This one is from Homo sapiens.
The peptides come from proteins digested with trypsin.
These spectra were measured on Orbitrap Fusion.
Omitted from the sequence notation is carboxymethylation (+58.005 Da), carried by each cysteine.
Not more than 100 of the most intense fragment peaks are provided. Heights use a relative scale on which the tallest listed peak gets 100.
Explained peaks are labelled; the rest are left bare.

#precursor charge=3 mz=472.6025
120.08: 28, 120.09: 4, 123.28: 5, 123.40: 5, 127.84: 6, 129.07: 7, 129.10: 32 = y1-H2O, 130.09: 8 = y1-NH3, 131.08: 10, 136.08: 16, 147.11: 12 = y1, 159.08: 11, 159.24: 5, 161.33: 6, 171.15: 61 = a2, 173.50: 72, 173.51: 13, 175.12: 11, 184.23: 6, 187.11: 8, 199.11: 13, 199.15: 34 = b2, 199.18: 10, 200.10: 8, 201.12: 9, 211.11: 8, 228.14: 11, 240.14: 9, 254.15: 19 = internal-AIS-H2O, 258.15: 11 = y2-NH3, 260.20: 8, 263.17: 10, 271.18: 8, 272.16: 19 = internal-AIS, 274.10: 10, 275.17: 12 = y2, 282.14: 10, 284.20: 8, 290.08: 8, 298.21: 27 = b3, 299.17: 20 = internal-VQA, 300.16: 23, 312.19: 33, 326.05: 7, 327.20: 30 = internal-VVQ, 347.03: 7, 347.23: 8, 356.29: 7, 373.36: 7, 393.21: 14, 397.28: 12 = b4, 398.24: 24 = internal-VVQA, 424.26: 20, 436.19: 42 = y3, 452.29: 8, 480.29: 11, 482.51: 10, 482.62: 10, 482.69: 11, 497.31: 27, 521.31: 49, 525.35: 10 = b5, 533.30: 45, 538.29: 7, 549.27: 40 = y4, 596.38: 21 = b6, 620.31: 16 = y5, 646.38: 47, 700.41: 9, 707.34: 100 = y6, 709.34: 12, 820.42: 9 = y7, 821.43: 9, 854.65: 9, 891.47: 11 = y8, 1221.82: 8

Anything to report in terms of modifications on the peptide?
None to report.

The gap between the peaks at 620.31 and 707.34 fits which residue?
Gap 87.03: serine (S), residue mass 87.03.

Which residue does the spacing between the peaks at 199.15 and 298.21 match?
The difference is 99.06, which corresponds to valine (V), residue mass 99.07.

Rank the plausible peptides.
VVVVQAISALCQK [0.99]

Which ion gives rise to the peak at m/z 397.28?
At m/z 397.28 the ion is b4, which denotes the first 4 residues (VVVV), charge 1+.

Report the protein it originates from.
Coatomer subunit gamma-2 (COPG2, Q9UBF2), residues 377 to 389; it is shared, with other genes numbering 1.

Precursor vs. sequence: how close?
The expected m/z is 472.6024, making the error +0.2 ppm.

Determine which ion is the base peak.
The ion at m/z 707.34 is y6, corresponding to the last 6 residues (SALCQK), charge 1+.